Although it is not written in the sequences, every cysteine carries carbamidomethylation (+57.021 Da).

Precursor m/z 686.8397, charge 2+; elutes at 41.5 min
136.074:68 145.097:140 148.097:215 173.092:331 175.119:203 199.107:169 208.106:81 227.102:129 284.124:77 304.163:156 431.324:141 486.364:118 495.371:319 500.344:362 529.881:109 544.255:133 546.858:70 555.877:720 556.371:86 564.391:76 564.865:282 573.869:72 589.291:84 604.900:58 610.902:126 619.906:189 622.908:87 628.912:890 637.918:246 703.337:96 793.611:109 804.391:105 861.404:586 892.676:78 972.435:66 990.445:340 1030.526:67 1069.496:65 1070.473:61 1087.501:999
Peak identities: 175.119 = y1 +R; 304.163 = y2 +E; 589.291 = y5 +GVE; 703.337 = y6 +N; 804.391 = y7 +T; 861.404 = y8 +G; 990.445 = y9 +E; 1087.501 = y10 +P; 544.255 = y10²⁺; 173.092 = b2 +TA; 972.435 = y9-H2O; 1070.473 = y10-NH3; 145.097 = a2; 199.107 = int. PE-CO; 227.102 = int. PE; 284.124 = int. PEG
Likeliest peptide: TAIPEGTNGVEER
Probability correct: 99%
Next best: n/a
Modified residues: none
Chemical formula: C56H93N17O23
Precursor error: +1.3 ppm
Matched intensity: 44%
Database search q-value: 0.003
Source protein: Dihydropyrimidinase-related protein 3 (Dpysl3, Q62188)
Precursor neutral mass: 1371.665 Da

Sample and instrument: The sample was obtained from Mus musculus. The study asks which neuronal proteins are proteolytically processed during glutamate-induced excitotoxicity, using N-terminomics (TAILS) on cultured mouse cortical neurons. Untreated neurons and neurons treated with 100 µM glutamate, with or without 20 µM calpeptin, for 30 or 240 min were differentially dimethyl-labelled and combined 1:1, in three biological replicates. These runs appear to be fractions of a calpeptin plus glutamate, 240 min, replicate 3 mix. RIPA lysates, acetone precipitation, reduction/alkylation, light/heavy formaldehyde dimethylation, 1:1 mixing, trypsin digestion, polyglycerol-aldehyde negative selection of N-terminal peptides (TAILS), SDB-RPS desalting, fractionation, LC-MS/MS on LTQ-Orbitrap. The sample: strain: C57BL/6; material: primary cortical neurons (embryonic, 7 days in vitro); medium: neurobasal medium with B27; extract: N-terminal peptide enrichment (TAILS); fraction: fraction 1. The protease here was trypsin. Fragmentation: HCD; instrument: LTQ Orbitrap.